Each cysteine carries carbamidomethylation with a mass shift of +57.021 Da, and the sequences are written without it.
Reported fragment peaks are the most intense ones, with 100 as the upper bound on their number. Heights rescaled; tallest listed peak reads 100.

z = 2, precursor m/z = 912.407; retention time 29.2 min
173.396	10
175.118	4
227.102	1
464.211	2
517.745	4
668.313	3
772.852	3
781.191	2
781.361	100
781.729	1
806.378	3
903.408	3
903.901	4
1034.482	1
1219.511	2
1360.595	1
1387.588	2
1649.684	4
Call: FDPEVSDLDRGESSDR
Estimated probability: 90%
Source protein: NAD-specific glutamate dehydrogenase (gdhB, A0A0D8FYP6); Protein's organism: Ferrimicrobium acidiphilum; Stretches of unproven order: F1-D2, P3-E4, V5-D7, R10-E12, S13-D15
Fragment assignments: 175.118 -> y1; 227.102 -> int(PE); 464.211 -> y4; 517.745 -> y9²⁺; 668.313 -> y12²⁺; 772.852 -> y14-NH3²⁺; 781.361 -> y14²⁺; 806.378 -> y7; 903.408 -> b8; 903.901 -> precursor-NH3²⁺; 1034.482 -> y9; 1219.511 -> y11-NH3; 1360.595 -> b12; 1649.684 -> b15

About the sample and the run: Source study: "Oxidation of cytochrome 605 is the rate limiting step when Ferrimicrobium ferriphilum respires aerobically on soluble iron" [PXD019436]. The sample was sourced from Ferrimicrobium acidiphilum DSM 19497. Sample conditions: run type: fraction series; strain: DSM 19497; material: cells; fraction: basic reverse phase fraction 02. Protein cleavage by trypsin. Setup: Orbitrap Fusion, HCD.